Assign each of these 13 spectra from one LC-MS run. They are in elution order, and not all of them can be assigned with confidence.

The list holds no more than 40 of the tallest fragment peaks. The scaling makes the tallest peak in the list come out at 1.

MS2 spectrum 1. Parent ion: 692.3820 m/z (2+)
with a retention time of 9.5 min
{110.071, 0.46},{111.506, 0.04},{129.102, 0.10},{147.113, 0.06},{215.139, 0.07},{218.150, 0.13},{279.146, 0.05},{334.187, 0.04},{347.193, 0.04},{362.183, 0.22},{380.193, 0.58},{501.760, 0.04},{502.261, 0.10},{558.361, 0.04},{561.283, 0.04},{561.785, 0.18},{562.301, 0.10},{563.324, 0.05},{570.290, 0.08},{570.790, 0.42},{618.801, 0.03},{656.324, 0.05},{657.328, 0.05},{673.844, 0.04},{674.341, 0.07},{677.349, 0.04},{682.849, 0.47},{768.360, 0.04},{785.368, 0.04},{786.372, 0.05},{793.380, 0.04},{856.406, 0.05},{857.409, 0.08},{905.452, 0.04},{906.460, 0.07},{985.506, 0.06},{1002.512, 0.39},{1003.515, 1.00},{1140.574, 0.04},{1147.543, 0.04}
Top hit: no peptide assigned
Seems to contain ions of: EIHPLDDSKEAK [z=2] - y1 147.113, y2 218.150, y3 347.193, b3 380.193, y6 677.349, y8 905.452, y9 1002.512

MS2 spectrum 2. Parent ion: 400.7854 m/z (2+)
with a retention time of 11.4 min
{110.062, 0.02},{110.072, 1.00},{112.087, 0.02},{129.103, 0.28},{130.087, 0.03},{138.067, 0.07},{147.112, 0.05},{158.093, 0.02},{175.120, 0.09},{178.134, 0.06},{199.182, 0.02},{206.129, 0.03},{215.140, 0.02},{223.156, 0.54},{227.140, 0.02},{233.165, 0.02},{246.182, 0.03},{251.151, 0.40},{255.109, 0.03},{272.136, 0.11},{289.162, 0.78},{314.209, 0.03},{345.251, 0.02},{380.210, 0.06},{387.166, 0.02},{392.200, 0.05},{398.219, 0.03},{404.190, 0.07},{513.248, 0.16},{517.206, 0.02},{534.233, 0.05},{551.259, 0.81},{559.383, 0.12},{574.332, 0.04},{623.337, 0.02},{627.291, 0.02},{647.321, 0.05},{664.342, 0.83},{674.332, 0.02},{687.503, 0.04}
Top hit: LKTIVVK
Confidence: favoured, 65%
Other contenders: nothing close
What each peak is: y1 147.112, y2 246.182, y3 345.251, y5 559.383, y1-H2O 129.103, y1-NH3 130.087

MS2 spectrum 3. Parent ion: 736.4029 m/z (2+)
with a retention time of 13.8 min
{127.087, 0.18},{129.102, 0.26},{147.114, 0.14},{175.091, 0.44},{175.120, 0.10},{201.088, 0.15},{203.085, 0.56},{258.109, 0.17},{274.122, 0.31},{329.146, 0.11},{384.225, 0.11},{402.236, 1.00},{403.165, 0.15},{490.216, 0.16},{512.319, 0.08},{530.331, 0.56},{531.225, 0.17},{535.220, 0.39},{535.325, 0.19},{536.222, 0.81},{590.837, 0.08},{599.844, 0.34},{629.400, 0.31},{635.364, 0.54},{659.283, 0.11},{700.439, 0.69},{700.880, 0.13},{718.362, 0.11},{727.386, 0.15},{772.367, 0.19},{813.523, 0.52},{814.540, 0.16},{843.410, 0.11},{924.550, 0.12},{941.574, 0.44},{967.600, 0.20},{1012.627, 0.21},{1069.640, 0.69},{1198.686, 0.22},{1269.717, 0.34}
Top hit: no reliable match

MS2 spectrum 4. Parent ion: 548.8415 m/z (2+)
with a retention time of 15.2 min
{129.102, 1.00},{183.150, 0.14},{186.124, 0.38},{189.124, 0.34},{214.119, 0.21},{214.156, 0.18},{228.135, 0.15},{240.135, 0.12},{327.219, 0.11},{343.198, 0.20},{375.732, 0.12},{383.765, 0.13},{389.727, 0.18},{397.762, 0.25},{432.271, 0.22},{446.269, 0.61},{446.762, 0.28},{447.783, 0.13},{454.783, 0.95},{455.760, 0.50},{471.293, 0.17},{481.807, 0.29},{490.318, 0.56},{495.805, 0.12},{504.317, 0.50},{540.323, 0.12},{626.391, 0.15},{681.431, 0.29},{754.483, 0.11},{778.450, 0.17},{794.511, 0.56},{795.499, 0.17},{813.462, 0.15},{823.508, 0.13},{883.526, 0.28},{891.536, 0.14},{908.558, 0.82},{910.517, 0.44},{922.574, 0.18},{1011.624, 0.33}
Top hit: unknown

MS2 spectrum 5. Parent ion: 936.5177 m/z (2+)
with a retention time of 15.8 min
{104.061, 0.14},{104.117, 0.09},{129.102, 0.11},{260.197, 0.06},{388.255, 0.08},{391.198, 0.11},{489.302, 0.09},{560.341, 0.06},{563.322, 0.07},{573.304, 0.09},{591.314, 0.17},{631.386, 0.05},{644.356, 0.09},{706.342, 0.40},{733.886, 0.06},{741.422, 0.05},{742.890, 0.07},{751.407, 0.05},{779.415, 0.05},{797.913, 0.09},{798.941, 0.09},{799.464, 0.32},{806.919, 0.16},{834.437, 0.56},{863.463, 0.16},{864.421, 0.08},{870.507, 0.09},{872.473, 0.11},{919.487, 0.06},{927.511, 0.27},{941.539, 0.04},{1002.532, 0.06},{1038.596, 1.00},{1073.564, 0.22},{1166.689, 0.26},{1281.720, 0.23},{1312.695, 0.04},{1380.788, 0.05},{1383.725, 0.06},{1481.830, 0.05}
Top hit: not identified

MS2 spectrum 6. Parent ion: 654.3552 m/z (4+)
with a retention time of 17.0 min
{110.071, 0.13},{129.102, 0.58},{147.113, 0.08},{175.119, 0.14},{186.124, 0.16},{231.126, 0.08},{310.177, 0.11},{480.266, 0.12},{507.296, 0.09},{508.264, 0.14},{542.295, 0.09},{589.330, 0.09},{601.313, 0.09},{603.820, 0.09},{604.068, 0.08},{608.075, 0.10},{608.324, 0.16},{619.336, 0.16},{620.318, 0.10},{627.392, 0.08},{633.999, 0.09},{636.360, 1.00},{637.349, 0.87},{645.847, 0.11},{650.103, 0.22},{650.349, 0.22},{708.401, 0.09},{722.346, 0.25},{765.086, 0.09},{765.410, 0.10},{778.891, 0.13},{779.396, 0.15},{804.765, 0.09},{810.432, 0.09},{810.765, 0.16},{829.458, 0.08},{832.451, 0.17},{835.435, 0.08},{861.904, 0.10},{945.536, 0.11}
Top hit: unknown

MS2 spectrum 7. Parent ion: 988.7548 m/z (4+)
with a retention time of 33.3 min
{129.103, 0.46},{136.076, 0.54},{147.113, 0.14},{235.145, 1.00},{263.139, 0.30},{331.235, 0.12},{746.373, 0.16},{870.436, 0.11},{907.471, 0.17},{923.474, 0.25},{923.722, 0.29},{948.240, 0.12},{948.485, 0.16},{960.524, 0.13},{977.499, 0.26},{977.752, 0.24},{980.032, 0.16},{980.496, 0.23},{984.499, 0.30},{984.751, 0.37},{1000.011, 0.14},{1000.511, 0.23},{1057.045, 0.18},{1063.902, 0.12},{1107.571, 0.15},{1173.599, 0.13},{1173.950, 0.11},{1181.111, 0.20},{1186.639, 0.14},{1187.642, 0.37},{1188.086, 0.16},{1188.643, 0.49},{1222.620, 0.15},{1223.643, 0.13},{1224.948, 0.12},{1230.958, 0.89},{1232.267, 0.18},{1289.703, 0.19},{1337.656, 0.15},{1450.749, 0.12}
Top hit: unknown

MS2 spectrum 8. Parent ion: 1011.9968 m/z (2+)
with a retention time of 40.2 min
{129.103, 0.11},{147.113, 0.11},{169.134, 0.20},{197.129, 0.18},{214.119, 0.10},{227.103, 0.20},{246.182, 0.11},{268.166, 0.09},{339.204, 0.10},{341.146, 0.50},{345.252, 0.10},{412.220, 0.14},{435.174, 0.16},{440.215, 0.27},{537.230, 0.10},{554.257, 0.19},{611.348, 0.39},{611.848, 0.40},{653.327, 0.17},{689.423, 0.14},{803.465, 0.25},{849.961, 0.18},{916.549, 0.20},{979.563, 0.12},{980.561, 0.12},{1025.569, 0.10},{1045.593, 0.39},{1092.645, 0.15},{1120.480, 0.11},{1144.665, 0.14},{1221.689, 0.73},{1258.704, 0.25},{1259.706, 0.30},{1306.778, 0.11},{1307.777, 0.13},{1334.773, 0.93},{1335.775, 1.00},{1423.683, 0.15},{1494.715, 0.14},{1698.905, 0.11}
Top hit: no reliable match
Seems to contain ions of: PVAALIREEIEIPENVNVEINGSTVVVK [z=3] - y1 147.113, b2 197.129, y2 246.182, b3 268.166, b4 339.204, y3 345.252, y7 689.423, y8 803.465, y9 916.549, b9 979.563, y10 1045.593, b10 1092.645, b11 1221.689, y12 1258.704, b12 1334.773

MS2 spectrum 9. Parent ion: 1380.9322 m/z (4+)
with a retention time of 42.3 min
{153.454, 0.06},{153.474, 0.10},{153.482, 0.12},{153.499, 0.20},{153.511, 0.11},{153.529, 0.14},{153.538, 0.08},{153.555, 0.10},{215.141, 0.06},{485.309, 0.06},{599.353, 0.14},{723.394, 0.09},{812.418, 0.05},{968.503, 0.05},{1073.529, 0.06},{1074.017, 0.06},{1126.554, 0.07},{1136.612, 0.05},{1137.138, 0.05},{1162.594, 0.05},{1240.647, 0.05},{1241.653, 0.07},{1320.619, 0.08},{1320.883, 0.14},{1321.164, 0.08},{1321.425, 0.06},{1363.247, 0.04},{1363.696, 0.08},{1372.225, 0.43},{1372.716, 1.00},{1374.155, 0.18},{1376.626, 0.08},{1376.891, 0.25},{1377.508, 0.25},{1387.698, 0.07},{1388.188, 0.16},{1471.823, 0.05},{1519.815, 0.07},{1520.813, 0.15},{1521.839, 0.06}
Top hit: none found

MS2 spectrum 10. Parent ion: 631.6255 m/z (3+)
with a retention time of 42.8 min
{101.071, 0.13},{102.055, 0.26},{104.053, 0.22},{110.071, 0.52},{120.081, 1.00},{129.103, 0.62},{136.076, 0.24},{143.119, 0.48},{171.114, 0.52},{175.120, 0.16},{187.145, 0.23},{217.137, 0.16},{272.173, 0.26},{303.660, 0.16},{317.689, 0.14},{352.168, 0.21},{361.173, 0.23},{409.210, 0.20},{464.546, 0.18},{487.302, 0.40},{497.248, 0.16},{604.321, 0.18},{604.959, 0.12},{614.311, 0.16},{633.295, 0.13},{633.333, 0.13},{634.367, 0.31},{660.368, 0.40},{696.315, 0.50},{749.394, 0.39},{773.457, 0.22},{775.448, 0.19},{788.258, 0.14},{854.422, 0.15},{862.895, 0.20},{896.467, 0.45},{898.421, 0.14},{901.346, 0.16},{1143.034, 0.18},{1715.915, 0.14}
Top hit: none found

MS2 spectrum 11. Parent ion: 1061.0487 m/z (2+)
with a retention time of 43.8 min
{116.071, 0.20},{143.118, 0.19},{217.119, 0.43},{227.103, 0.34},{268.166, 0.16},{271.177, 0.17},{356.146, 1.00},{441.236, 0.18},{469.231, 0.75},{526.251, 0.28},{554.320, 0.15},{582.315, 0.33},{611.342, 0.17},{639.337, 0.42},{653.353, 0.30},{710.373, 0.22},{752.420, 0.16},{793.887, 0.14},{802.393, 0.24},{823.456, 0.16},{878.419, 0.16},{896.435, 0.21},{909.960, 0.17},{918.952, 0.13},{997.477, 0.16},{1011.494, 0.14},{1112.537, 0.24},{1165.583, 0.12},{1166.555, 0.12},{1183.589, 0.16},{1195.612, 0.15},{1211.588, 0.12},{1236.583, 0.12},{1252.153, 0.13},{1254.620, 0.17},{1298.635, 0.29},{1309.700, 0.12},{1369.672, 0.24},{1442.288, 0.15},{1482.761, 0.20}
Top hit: GIPEEILASVTGNHNGTTITP
Confidence: secure, 98%
Other contenders: nothing close
Backbone bonds with an ion: 9 of 20
Species: Methanococcus maripaludis
What each peak is: y1 116.071, y2 217.119, y10 1011.494, y11 1112.537, y13 1298.635, y14 1369.672, y15 1482.761, b3 268.166, b5 526.251, b6 639.337, b7 752.420, b8 823.456, y18-NH3 2+ 918.952, a2 143.118, a6 611.342, internal PEE 356.146, internal IPEE 469.231, internal PEEIL 582.315, internal PEEILA 653.353

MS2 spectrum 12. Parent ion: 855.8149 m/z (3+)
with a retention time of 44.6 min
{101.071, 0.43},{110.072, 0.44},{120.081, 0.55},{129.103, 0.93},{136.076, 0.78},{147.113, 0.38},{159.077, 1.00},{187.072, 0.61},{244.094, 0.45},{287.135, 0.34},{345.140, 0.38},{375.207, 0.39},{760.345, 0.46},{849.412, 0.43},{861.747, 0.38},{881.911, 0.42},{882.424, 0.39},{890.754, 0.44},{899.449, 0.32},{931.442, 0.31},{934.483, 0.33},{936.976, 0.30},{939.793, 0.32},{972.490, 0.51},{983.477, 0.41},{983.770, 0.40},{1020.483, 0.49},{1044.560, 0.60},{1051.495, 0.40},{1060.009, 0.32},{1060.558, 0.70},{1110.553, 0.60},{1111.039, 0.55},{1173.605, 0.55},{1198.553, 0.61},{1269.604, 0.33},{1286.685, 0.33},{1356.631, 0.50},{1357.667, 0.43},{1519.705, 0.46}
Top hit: not identified

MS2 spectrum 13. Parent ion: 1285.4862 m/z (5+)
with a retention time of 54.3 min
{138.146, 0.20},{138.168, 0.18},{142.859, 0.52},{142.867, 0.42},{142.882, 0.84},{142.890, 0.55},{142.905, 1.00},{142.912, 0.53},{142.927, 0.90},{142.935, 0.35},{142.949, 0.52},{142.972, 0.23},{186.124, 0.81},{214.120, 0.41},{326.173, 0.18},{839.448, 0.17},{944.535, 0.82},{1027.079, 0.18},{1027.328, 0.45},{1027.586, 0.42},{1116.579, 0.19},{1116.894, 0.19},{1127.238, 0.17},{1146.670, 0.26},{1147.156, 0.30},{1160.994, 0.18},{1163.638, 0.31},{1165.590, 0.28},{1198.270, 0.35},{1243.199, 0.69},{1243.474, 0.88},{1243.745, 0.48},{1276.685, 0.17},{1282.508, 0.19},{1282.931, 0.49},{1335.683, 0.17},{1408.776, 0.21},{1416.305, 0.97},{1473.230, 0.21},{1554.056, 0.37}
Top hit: no confident match

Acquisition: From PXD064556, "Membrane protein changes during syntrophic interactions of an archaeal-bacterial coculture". The study covers Nitratidesulfovibrio vulgaris str. Hildenborough and Methanococcus maripaludis S2. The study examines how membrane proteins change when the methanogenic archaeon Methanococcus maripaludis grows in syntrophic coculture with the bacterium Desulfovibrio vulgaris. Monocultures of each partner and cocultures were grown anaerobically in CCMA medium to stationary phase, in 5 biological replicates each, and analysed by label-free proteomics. The sample: treatment: monoculture; material: whole cells; medium: CCMA medium, anaerobic, 37 °C; time: stationary phase. Digest: trypsin. Acquired on Orbitrap Exploris 480 with HCD.